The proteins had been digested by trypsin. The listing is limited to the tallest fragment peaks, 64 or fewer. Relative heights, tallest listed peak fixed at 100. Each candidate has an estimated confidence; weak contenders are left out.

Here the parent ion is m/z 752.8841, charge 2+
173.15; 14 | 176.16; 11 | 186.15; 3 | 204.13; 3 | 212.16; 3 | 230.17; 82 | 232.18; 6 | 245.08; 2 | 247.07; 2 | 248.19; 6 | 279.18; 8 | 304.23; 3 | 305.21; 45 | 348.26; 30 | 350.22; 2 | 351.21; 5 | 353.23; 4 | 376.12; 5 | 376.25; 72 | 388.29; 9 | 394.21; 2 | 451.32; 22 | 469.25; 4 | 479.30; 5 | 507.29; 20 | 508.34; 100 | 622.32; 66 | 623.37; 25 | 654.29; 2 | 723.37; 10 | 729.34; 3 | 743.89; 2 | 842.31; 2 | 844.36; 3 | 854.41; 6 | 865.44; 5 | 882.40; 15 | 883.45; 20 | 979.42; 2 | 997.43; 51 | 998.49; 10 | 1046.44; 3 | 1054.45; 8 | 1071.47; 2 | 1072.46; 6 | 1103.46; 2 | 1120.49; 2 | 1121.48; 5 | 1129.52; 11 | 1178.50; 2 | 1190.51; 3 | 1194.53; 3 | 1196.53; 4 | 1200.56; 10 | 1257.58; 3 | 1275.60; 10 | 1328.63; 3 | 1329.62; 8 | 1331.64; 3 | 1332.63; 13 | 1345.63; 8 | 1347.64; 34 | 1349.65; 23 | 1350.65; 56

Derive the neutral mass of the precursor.
1503.754 Da. Working: subtract the proton mass 1.00728 from the m/z, then multiply by 2.

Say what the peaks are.
245.08 [internal DE], 247.07 [internal MD], 305.21 [whole tag], 348.26 [a1], 376.12 [internal MDE], 376.25 [b1], 451.32 [y1], 479.30 [a2], 507.29 [b2], 508.34 [y2], 622.32 [b3], 623.37 [y3], 743.89 [parent-18(2+)], 854.41 [a5], 865.44 [y5-18], 882.40 [b5], 883.45 [y5], 979.42 [b6-18], 997.43 [b6], 998.49 [y6], 1054.45 [b7], 1129.52 [y7]

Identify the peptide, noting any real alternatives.
#1 [TMTpro]-AMDEMN[Deamidated]GK[TMTpro] (high, 99%)

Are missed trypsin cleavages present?
None were missed.

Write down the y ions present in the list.
y1, y2, y3, y5, y6 and y7.